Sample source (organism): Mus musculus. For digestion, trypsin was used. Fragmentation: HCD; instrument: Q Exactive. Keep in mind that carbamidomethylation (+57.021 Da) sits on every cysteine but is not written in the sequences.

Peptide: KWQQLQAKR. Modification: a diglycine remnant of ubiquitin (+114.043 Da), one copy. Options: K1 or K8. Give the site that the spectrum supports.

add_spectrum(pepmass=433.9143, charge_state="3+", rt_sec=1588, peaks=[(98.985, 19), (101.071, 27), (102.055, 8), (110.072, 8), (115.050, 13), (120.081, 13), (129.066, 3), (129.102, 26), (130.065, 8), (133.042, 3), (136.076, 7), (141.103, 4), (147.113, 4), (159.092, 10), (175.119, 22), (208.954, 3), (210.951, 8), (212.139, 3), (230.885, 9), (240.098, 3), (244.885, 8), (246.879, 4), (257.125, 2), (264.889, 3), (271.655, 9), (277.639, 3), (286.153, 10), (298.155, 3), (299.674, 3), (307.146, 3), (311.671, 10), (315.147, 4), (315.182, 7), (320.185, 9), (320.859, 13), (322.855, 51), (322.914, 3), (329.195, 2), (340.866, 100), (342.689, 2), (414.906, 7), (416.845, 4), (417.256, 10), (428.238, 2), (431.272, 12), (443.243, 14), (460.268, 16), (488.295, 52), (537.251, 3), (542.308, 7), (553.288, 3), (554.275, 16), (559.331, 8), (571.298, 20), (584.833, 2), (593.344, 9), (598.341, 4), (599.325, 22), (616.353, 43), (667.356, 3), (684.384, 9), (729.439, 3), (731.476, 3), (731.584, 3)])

The ion evidence from y3 at 488.295, b4 at 571.298 and y4 at 616.353 matches a modified K8 and not a modification on K1. K8 bears the modification, and the peptide is KWQQLQAK(gg)R.

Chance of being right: 0.99
Peak identities: 101.071 -> Imm-Q | 159.092 -> Imm-W | 175.119 -> y1 | 277.639 -> b4-NH3²⁺ | 286.153 -> b4²⁺ | 298.155 -> b2-NH3 | 315.182 -> b2 | 417.256 -> y2 | 428.238 -> precursor-NH3³⁺ | 443.243 -> b3 | 488.295 -> y3 | 553.288 -> b4-H2O | 554.275 -> b4-NH3 | 571.298 -> b4 | 598.341 -> y4-H2O | 599.325 -> y4-NH3 | 616.353 -> y4 | 667.356 -> b5-NH3 | 684.384 -> b5 | 729.439 -> y5